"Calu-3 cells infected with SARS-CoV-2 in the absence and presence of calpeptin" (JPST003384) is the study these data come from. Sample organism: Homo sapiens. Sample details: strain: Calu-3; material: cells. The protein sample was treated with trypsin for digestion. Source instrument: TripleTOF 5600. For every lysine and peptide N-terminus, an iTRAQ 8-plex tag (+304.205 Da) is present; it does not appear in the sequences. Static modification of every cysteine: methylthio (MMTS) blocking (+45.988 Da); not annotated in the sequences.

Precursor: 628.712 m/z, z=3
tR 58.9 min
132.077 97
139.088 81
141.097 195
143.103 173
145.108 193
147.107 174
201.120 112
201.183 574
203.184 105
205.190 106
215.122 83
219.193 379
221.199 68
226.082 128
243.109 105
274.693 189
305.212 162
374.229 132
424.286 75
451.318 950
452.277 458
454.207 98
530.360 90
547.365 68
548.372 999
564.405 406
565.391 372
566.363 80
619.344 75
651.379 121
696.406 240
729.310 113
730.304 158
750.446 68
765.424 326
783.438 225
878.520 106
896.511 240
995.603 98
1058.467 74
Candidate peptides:
#1 FLMSLVNQVPK (0.99)
Modified residues: only the fixed ones
Theoretical neutral mass: 1883.1164 Da
Explained intensity: 52%
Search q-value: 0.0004
Source protein: Eukaryotic translation initiation factor 3 subunit F (EIF3F, O00303)
Matched peaks: int NQ at 243.11 | y_2^2+ at 274.69 | cleaved tag at 305.21 | a_1 at 424.29 | y_1 at 451.32 | b_1 at 452.28 | y_2-18 at 530.36 | b_2-18 at 547.37 | y_2 at 548.37 | y_9-18^2+ at 651.38 | b_3 at 696.41 | b_4-18 at 765.42 | b_4 at 783.44 | b_5-18 at 878.52 | b_5 at 896.51 | b_6 at 995.60